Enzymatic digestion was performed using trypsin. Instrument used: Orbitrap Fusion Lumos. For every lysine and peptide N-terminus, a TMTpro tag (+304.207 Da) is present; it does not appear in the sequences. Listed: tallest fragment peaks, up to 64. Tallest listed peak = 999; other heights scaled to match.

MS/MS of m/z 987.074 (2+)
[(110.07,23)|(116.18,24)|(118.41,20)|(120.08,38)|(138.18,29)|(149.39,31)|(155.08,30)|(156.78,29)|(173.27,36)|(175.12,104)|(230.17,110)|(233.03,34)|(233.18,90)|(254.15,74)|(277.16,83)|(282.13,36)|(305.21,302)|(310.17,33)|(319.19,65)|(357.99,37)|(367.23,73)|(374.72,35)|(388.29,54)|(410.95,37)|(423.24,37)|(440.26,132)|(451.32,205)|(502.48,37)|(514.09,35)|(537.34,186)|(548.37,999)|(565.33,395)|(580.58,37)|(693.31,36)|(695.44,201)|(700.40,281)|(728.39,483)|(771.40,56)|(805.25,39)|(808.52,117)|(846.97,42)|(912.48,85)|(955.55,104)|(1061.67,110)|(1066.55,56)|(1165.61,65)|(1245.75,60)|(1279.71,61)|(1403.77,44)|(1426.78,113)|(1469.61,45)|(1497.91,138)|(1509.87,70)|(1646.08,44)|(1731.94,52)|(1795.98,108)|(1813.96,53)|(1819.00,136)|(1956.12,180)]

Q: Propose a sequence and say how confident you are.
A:
  PYYPSPGVLFPK (0.99)

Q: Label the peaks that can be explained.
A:
120.08 immonium F
155.08 int PG
254.15 int PGV
305.21 tag ion
367.23 int PGVL
451.32 y1
537.34 a2
548.37 y2
565.33 b2
695.44 y3
700.40 a3
728.39 b3
808.52 y4
912.48 b5
1061.67 y7
1066.55 b7
1165.61 b8
1245.75 y9

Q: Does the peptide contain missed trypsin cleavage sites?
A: No, none.

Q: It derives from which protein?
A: Heterochromatin protein 1-binding protein 3 (Hp1bp3, Q3TEA8), residues 414 to 425.

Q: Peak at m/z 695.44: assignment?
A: mz=695.44; ion=y3; description=the last 3 residues (FPK), charge 1+